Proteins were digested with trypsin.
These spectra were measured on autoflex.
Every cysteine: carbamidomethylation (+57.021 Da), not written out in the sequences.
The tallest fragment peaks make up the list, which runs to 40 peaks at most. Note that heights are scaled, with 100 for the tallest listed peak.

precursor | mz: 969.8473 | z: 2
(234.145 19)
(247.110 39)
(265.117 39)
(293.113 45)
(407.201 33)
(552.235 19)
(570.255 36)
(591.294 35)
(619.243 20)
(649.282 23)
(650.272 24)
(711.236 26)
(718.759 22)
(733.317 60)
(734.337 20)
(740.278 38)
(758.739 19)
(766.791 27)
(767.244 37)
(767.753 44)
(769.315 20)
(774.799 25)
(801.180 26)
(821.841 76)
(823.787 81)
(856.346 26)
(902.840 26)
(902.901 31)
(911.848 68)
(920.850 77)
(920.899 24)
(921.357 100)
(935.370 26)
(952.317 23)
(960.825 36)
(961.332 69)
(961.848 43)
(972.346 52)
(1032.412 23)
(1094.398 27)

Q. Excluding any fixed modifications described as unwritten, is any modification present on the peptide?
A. Yes. To be listed: phosphorylation on S8.

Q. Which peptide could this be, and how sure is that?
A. EYINECDS[Phospho]DYHEER
Probability correct: 0.99

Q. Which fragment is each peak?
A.
- 265.117: a(2)+
- 293.113: b(2)+
- 570.255: y(4)+
- 649.282: b(5)+
- 733.317: y(5)+
- 758.739: y(11)-NH3++
- 767.244: y(11)++
- 774.799: y(12)-H3PO4++
- 823.787: y(12)++
- 856.346: y(13)-H3PO4++
- 920.850: p-H3PO4++
- 921.357: p-H3PO4++ 13C
- 960.825: p-H2O++
- 961.332: p-NH3++
- 1032.412: y(8)-H3PO4+

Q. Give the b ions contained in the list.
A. b2 and b5.

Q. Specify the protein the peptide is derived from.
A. Ubiquitin carboxyl-terminal hydrolase 9X (USP9X, Q93008), residues 859 to 872.

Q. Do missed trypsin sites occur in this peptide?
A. No site was missed.

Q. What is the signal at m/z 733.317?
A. The identity of the m/z 733.317 peak is y(5)+: the last 5 residues (YHEER), charge 1+.